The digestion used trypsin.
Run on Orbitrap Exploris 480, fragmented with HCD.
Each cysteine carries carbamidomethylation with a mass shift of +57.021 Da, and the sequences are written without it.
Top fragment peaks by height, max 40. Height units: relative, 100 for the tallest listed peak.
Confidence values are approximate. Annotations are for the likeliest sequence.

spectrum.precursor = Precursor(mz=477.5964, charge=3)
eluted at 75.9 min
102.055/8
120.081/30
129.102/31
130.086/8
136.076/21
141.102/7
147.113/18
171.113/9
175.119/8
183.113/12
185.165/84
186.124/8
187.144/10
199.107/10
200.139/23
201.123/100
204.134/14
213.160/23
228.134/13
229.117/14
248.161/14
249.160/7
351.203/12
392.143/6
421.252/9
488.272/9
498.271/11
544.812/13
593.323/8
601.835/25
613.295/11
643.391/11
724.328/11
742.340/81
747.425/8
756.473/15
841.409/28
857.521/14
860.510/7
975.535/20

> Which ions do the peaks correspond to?
102.06 (imm E), 129.10 (y1-H2O), 130.09 (y1-NH3), 147.11 (y1), 201.12 (a2), 229.12 (b2), 248.16 (y2), 488.27 (y8²⁺), 544.81 (y9²⁺), 593.32 (y10-NH3²⁺), 601.84 (y10²⁺), 747.43 (y6), 860.51 (y7), 975.54 (y8)

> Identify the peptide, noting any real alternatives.
DLNLDLEKLETK
Assignment confidence: 99%
Likely also present: LVEDFFGK, charge 2, m/z 477.75; its peaks: 204.13 (y2), 213.16 (b2), 351.20 (y3), 498.27 (y4), 613.30 (y5), 742.34 (y6), 841.41 (y7)